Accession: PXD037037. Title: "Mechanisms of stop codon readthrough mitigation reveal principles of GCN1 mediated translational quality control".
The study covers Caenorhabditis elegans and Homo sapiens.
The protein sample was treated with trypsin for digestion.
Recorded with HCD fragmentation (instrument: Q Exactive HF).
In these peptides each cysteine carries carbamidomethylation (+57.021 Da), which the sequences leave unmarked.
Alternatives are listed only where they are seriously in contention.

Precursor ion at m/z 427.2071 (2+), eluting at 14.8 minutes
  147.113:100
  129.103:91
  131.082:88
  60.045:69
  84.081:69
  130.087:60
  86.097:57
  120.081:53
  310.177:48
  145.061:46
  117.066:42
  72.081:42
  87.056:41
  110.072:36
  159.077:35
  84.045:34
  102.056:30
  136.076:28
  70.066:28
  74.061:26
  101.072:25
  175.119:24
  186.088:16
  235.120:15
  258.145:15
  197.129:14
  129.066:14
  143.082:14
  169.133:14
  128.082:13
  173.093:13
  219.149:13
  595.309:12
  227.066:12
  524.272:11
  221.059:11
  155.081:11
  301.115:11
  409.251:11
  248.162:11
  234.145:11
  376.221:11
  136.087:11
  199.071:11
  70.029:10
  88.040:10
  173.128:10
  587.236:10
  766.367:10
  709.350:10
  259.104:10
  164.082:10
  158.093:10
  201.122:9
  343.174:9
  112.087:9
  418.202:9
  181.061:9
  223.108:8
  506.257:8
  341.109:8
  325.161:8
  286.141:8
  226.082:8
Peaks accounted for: y1 (147.113), y1-18 (129.103), a1 (60.045), imm. K-17 (84.081), y1-17 (130.087), y2 (310.177), b2 (145.061), a2 (117.066), imm. V (72.081), imm. N (87.056), imm. Y (136.076), y5 (595.309), y4 (524.272), internal-NAD (301.115), imm. D (88.040), y7 (766.367), y6 (709.350), b3 (259.104), parent-18(2+) (418.202), y4-18 (506.257), internal-ADV (286.141)
Call: SGNADVYK [confident]
Theoretical neutral mass: 852.3977 Da
Mass error: +2.2 ppm
Explained intensity: 48%
Species: Caenorhabditis elegans
Observed mass: 852.400 Da
Order taken from the database: D5-V6